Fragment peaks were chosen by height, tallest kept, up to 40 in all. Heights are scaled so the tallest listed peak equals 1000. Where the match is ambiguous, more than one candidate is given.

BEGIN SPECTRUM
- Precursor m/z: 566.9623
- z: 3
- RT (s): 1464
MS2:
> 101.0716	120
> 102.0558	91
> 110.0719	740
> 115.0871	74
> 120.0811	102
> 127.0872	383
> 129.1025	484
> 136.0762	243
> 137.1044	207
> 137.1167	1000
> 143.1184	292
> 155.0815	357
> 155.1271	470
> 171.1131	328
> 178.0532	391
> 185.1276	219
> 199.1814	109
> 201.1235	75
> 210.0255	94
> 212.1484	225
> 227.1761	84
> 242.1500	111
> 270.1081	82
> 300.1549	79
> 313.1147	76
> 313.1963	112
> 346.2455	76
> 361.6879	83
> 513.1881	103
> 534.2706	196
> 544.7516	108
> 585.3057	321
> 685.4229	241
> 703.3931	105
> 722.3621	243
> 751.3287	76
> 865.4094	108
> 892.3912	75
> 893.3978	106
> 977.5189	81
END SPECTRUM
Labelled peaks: 155.1271: y1; 212.1484: y2; 313.1963: y3; 585.3057: y7; 722.3621: y8; 361.6879: y8++; 171.1131: b2; 300.1549: b3; 751.3287: b7; 137.1167: y1-H2O; 143.1184: a2; 102.0558: imm(E); 110.0719: imm(H)
Possible sequences:
#1 VAEAHENIIHGSGATGK(+8.01), very strong, 99%
PTMs: a heavy SILAC label on K17 | Chemical formula: C65[13C]6H115N21[15N]2O25 | Calculated monoisotopic mass: 1697.8576 Da | Precursor error: +4.4 ppm | Explained intensity: 48% | Cleavages seen: 8 of 16 | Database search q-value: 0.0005 | Protein match: Quinone oxidoreductase (CRYZ, Q08257) | Location: 308-324 | Order not fixed by the main ion series: V1-A2, A4-N7, G11-A14

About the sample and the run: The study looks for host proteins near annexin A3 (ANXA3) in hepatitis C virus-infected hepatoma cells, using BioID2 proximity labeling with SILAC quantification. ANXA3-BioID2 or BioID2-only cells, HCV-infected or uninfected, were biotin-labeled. Sample details: organism: Homo sapiens; hepatitis C virus; strain: Huh7.5; material: cell lysate streptavidin pull-down; extract: biotinylated proteins, streptavidin enrichment, in-gel trypsin digest. Proteins were proteolysed with trypsin. The mass spectrometer used was Q Exactive, with HCD as the fragmentation method.